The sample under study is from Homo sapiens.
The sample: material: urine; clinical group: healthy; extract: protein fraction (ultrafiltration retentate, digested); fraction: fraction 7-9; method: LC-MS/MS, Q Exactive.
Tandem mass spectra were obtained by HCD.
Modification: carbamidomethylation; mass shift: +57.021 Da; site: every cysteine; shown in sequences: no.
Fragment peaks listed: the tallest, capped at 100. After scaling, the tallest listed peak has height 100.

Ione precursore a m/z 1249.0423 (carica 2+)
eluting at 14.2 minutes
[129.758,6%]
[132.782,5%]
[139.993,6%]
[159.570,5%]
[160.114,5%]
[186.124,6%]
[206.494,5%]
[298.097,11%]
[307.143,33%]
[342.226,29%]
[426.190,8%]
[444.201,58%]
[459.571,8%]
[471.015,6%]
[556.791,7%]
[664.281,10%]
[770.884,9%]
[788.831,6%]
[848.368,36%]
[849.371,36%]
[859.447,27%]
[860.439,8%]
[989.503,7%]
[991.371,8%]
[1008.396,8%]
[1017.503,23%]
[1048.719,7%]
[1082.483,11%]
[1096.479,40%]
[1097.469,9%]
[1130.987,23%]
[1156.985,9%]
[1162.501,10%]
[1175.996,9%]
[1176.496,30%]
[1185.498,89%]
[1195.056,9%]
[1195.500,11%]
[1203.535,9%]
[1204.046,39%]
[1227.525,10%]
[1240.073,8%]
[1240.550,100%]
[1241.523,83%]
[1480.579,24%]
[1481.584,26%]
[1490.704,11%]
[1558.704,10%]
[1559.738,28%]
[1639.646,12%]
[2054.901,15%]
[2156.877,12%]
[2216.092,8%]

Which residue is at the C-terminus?
The residue is lysine (K).

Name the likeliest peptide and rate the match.
GKRPYQEGTPCSQCPSGYHCK
ID confidence: 0.99

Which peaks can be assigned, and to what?
186.12 b2, 307.14 y2, 342.23 b3, 426.19 y3-18, 444.20 y3, 664.28 y5, 848.37 y7, 849.37 y7 13C, 859.45 b7, 991.37 y8-17, 1008.40 y8, 1017.50 b9, 1176.00 b20^2+, 1240.55 p-17^2+, 1480.58 y12, 1481.58 y12 13C

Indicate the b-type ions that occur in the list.
b2, b3, b7, b9 and b20.